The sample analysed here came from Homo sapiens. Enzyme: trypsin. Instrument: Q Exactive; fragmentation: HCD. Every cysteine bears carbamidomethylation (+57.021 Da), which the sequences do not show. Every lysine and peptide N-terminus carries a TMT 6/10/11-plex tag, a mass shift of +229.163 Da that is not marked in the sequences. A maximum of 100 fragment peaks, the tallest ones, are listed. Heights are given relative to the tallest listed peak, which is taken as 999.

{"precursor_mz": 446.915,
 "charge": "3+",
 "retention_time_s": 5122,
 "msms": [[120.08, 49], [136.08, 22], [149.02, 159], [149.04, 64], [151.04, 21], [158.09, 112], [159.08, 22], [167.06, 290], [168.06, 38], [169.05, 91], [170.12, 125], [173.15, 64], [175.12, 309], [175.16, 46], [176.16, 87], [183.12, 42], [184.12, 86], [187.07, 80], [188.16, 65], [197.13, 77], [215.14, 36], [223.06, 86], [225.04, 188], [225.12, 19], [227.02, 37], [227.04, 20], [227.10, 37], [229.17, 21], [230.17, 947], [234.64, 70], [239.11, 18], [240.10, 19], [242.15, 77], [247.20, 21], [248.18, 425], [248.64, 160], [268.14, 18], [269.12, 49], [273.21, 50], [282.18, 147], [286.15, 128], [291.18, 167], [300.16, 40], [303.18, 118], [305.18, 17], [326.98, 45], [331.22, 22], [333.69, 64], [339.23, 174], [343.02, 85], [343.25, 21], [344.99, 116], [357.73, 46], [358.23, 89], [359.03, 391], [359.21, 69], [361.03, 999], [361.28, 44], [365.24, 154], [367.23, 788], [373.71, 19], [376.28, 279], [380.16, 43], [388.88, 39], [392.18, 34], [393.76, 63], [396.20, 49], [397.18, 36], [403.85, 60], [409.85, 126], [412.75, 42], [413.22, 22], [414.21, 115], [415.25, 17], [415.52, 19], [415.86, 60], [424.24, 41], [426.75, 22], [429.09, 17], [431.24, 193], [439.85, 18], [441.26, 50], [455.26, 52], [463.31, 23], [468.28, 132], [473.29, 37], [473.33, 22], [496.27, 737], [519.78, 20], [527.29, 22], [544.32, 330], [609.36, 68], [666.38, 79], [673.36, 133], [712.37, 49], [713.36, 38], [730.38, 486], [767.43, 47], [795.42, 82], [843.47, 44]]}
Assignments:
175.12: y1 +R
303.18: y2 +Q
431.24: y3 +Q
544.32: y4 +L
673.36: y5 +E
730.38: y6 +G
843.47: y7 +I
367.23: b1 +H
184.12: b1^2
496.27: b2 +E
248.64: b2^2
609.36: b3 +I
305.18: b3^2
666.38: b4 +G
333.69: b4^2
795.42: b5 +E
158.09: y1-17
286.15: y2-17
413.22: y3-18
414.21: y3-17
527.29: y4-17
712.37: y6-18
713.36: y6-17
339.23: a1
468.28: a2
767.43: a5
300.16: EIG internal
230.17: intact tag
Candidates:
* HEIGELQQR	99%
PTMs: only the fixed ones
Molecular formula: C54[13C]4H96N17[15N]O18
Calculated monoisotopic mass: 1337.7255 Da
Explained intensity: 47%
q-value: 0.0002
Source protein: TATA element modulatory factor (TMF1, P82094)
Organism: Homo sapiens
Measured neutral mass: 1337.723 Da